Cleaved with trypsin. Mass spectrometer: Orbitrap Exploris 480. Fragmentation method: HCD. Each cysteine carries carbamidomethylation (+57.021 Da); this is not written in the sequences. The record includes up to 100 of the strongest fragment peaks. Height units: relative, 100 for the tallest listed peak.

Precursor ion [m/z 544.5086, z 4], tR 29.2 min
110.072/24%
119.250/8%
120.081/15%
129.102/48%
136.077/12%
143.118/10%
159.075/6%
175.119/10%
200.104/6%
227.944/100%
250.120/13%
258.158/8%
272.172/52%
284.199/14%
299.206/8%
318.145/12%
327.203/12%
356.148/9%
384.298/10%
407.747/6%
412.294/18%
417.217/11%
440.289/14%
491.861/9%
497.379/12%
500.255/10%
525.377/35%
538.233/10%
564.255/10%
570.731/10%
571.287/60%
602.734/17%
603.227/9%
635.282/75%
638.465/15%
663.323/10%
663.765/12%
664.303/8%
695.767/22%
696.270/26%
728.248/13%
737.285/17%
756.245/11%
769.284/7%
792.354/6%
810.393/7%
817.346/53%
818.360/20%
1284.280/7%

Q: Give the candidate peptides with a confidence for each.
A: LKGIIIM(ox)GEDDDSHPSEM(ox)R
Posterior probability: 99%

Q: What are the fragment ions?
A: y1 = 175.119, y4 = 538.233, y5 = 635.282, y5++ = 318.145, y10++ = 602.734, y12++ = 695.767, y13++ = 769.284, b3 = 299.206, b4 = 412.294, b5 = 525.377, b6 = 638.465, y2-CH4SO = 258.158, y5-CH4SO = 571.287, y10-CH4SO++ = 570.731, y12-CH4SO++ = 663.765, y13-CH4SO++ = 737.285, b15-H2O++ = 810.393, a4 = 384.298, GII internal = 284.199, imm. H = 110.072, y12++ iso1 = 696.270